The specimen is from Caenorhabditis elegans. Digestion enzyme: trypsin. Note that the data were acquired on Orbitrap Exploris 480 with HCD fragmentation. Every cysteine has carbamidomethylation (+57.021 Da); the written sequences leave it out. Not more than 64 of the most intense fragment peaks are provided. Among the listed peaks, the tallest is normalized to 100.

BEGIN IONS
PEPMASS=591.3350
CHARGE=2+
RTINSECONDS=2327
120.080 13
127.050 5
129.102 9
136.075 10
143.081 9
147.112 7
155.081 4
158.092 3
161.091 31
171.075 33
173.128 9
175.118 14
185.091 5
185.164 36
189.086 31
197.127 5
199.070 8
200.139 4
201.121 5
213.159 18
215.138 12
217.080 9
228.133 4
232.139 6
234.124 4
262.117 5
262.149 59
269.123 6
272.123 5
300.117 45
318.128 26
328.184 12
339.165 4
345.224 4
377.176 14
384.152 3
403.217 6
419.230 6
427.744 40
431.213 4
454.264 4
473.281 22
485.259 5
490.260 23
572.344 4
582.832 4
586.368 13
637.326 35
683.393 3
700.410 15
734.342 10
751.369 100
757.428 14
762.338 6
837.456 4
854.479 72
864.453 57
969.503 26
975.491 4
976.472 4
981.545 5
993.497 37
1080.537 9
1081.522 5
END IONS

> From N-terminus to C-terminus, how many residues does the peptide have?
12 residues in total.

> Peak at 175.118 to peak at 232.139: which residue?
That is a gap of 57.021, so it matches glycine (G) (residue mass 57.021).

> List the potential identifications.
VLDPGNLGAIGR, 0.99

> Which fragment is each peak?
158.092 is y1-NH3; 175.118 is y1; 185.164 is a2; 213.159 is b2; 232.139 is y2; 269.123 is PGN internal; 328.184 is b3; 345.224 is y3; 384.152 is DPGN internal; 419.230 is y9-NH3++; 427.744 is y9++; 473.281 is y5; 485.259 is y10++; 586.368 is y6; 700.410 is y7; 757.428 is y8; 854.479 is y9; 969.503 is y10

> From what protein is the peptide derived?
rRNA methyltransferase 1, mitochondrial (CELE_Y45F3A.9, Q9XWY8), residues 139 to 150.

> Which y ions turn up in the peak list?
y1, y2, y3, y5, y6, y7, y8, y9 and y10.

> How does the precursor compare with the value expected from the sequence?
Theoretical m/z = 591.3355, thus error = -0.8 ppm.

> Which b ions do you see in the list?
b2 and b3.